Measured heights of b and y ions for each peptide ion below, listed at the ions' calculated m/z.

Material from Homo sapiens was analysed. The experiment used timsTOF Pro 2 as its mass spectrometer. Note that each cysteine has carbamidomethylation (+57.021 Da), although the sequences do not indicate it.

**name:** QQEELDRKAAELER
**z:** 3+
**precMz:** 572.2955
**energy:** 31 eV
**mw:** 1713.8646
Ion m/z	Height	label
486.78	999	y8(2+)
417.25	873	y3
600.84	708	y10(2+)
665.36	639	y11(2+)
617.33	576	y5
729.88	550	y12(2+)
546.29	525	y4
793.91	468	y13(2+)
688.36	430	y6
514.26	417	b8(2+)
816.46	316	y7
END

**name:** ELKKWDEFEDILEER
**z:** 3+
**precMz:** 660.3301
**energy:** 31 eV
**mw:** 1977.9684
Ion m/z	Height	label
659.37	999	y5
804.88	961	y12(2+)
603.30	818	b9(2+)
660.81	749	b10(2+)
304.16	696	y2
1179.55	681	y9
433.20	651	y3
538.77	553	b8(2+)
774.40	500	y6
868.93	500	y13(2+)
717.35	484	b11(2+)
800.43	484	b6
925.47	454	y14(2+)
546.29	447	y4
903.44	386	y7
1076.54	310	b8
929.47	235	b7
685.40	220	b5
1050.51	197	y8
773.89	68	b12(2+)
END

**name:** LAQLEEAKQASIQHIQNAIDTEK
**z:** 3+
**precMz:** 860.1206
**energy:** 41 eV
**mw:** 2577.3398
Ion m/z	Height	label
1044.07	999	b19(2+)
774.41	912	b14(2+)
585.31	895	b11(2+)
492.23	860	y4
648.83	842	y11(2+)
1152.10	773	b21(2+)
1133.59	764	y20(2+)
676.35	747	y6
605.31	652	y5
313.19	634	b3
705.88	591	b13(2+)
1012.52	582	y18(2+)
1168.60	582	y10
987.52	565	b18(2+)
377.20	556	y3
584.80	556	y10(2+)
912.48	547	y16(2+)
784.41	530	y14(2+)
555.31	513	b5
848.44	513	y15(2+)
1169.62	469	b11
948.00	452	y17(2+)
426.27	443	b4
1031.54	443	y9
1216.62	417	b22(2+)
1101.58	391	b20(2+)
918.45	348	y8
755.39	339	b7
1077.05	287	y19(2+)
790.39	278	y7
1547.82	217	b14
1410.76	200	b13
END

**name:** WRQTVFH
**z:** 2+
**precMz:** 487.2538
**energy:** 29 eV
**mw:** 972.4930
Ion m/z	Height	label
818.43	999	b6
671.36	885	b5
303.15	694	y2
572.29	622	b4
631.32	317	y5
787.42	221	y6
471.25	215	b3
END

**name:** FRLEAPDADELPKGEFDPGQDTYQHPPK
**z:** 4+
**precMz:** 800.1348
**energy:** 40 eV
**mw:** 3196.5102
Ion m/z	Height	label
634.31	999	y11(2+)
557.27	677	y9(2+)
870.45	622	y7
493.24	617	y8(2+)
970.96	606	y17(2+)
435.73	551	y7(2+)
1043.00	546	b19(2+)
900.46	513	b8
617.34	502	b5
965.96	491	b17(2+)
769.40	475	y6
508.25	470	b9(2+)
341.22	442	y3
770.39	442	b14(2+)
829.88	431	y14(2+)
450.73	426	b8(2+)
478.28	426	y4
572.77	426	b10(2+)
1257.61	404	b11
908.45	377	b16(2+)
1015.48	377	b9
922.43	371	y16(2+)
985.47	360	y8
714.39	339	b6
244.17	328	y2
858.39	328	y15(2+)
1144.53	311	b10
829.42	300	b7
1267.61	295	y11
1170.55	289	y10
1360.63	289	b24(2+)
1296.60	284	b23(2+)
546.30	279	b4
606.34	268	y5
1107.03	268	b20(2+)
691.82	235	y12(2+)
1113.53	191	y9
415.21	49	b7(2+)
END

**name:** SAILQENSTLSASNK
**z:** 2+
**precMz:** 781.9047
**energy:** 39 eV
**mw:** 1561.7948
Ion m/z	Height	label
385.24	999	b4
619.34	694	y6
272.16	502	b3
1291.65	435	y12
756.39	395	b7
807.42	390	y8
1050.51	367	y10
1178.56	361	y11
843.42	350	b8
921.46	316	y9
348.19	310	y3
720.39	226	y7
513.30	220	b5
419.22	192	y4
506.26	181	y5
1144.58	107	b11
END

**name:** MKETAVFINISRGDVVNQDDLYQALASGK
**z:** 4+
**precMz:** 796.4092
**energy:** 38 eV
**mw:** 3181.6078
Ion m/z	Height	label
674.38	999	y7
1117.05	770	b20(2+)
880.97	751	b16(2+)
617.83	611	b11(2+)
546.32	606	y6
1188.61	601	y22(2+)
711.85	552	y13(2+)
781.90	527	b14(2+)
291.17	487	y3
724.39	487	b13(2+)
460.75	457	b8(2+)
837.45	447	y8
937.99	428	b17(2+)
654.83	422	y12(2+)
831.44	422	b15(2+)
1173.59	418	b21(2+)
1354.67	408	b24(2+)
695.88	403	b12(2+)
260.14	398	b2
404.21	393	b7(2+)
1075.05	368	y20(2+)
1059.54	348	b19(2+)
1132.07	338	y21(2+)
1002.02	323	b18(2+)
475.29	318	y5
362.20	313	y4
561.27	293	b5
660.34	293	b6
1034.53	288	b9
807.41	283	b7
950.53	253	y9
1180.58	249	y11
1065.56	239	y10
920.49	214	b8
490.23	184	b4
1422.69	109	y13
1147.62	104	b10
END

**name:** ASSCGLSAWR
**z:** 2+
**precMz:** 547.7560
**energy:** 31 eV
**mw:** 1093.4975
Ion m/z	Height	label
519.27	999	y4
432.24	740	y3
632.35	651	y5
1023.47	437	y9
463.16	410	b5
849.40	401	y7
689.37	384	y6
936.44	143	y8
920.39	80	b9
END

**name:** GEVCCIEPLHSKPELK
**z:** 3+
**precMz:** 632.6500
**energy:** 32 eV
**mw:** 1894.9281
Ion m/z	Height	label
524.81	999	y9(2+)
725.89	765	y12(2+)
486.29	588	y4
805.91	553	y13(2+)
589.33	517	y10(2+)
855.44	453	y14(2+)
645.87	383	y11(2+)
1048.61	354	y9
838.48	234	y7
1177.66	64	y10
END

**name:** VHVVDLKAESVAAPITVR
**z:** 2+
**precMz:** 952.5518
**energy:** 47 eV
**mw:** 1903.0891
Ion m/z	Height	label
550.30	999	b5
727.45	834	y7
656.41	762	y6
791.48	659	b7
913.55	505	y9
862.51	484	b8
1529.87	422	b15
1241.72	371	y12
1078.59	309	b10
663.38	227	b6
1113.63	93	y11
END

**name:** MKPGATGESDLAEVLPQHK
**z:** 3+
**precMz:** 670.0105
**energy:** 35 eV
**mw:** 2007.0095
Ion m/z	Height	label
509.28	999	y4
461.26	869	y8(2+)
797.91	596	y15(2+)
255.15	470	y4(2+)
874.94	372	y17(2+)
850.48	350	y7
1158.55	340	b12
284.17	331	y2
644.30	314	b13(2+)
579.78	287	b12(2+)
974.42	278	b10
260.14	233	b2
921.52	224	y8
721.44	197	y6
1087.51	193	b11
1287.59	184	b13
622.37	157	y5
1034.60	130	y9
1422.72	40	y13
END

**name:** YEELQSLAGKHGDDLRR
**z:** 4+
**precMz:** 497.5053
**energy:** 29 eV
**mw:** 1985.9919
Ion m/z	Height	label
662.86	999	y12(2+)
434.72	599	y7(2+)
783.43	558	y14(2+)
562.80	477	y10(2+)
422.16	472	b3
619.34	456	y11(2+)
726.89	446	y13(2+)
527.28	314	y9(2+)
535.24	309	b4
674.36	309	y5
293.11	289	b2
847.95	289	y15(2+)
750.33	269	b6
863.41	142	b7
560.29	117	b10(2+)
663.30	107	b5
731.38	107	y6
END